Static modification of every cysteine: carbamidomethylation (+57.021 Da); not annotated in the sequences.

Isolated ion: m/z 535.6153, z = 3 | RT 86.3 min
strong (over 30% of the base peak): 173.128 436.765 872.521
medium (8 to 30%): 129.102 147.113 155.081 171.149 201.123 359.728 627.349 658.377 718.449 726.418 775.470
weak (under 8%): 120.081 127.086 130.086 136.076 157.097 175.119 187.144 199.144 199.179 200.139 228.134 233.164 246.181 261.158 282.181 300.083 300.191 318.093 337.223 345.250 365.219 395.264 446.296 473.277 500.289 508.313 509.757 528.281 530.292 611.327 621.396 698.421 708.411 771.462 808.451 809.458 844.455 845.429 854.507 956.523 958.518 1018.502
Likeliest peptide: NLAQGYLSFAVEHR
Reliability: good, 90%
Chemical formula: C72H109N21O21
Share of listed intensity explained: 4%
Cleavages seen: 5 of 13
Residues whose order the peaks leave open: N1-L2, A3-Y6, S8-F9, A10-H13
Ion assignments:
120.081 Imm-F
136.076 Imm-Y
175.119 y1
200.139 a2
228.134 b2
611.327 y5
845.429 y7
958.518 y8
Looks chimeric with: VVTIPDVSIK (2+), giving y1 147.113, b2 199.144, b3 300.191, y4 446.296, y6 658.377, y7 771.462

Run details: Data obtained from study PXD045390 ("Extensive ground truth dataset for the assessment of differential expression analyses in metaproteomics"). The sample was digested using trypsin. Instrument: Orbitrap Exploris 480; fragmentation: HCD.